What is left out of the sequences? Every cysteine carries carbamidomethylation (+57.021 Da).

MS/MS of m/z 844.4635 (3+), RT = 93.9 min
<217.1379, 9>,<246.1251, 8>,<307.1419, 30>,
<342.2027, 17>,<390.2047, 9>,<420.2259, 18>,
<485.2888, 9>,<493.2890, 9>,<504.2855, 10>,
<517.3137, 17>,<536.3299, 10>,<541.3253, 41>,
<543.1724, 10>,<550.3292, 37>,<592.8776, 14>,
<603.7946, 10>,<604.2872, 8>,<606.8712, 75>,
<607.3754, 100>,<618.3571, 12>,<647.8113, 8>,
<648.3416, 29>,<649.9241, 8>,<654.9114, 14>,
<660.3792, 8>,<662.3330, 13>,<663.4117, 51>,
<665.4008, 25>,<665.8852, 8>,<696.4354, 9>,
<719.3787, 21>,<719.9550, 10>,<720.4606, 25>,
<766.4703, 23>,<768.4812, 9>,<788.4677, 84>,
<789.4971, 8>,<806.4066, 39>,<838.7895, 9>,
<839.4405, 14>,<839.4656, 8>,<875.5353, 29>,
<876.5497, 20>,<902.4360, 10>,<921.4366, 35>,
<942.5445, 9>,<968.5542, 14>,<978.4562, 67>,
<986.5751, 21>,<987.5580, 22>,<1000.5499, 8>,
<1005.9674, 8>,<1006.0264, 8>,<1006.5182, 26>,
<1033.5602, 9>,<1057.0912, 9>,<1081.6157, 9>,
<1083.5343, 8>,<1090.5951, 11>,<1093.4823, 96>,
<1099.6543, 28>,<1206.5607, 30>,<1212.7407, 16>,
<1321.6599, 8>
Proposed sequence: unidentified

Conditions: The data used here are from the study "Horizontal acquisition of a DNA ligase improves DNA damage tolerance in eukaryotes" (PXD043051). Biological source: Adineta vaga. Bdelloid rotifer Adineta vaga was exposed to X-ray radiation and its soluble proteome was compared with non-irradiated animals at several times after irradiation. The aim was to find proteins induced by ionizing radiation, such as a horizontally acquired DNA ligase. Protease used: trypsin. Analysis was carried out on timsTOF Pro.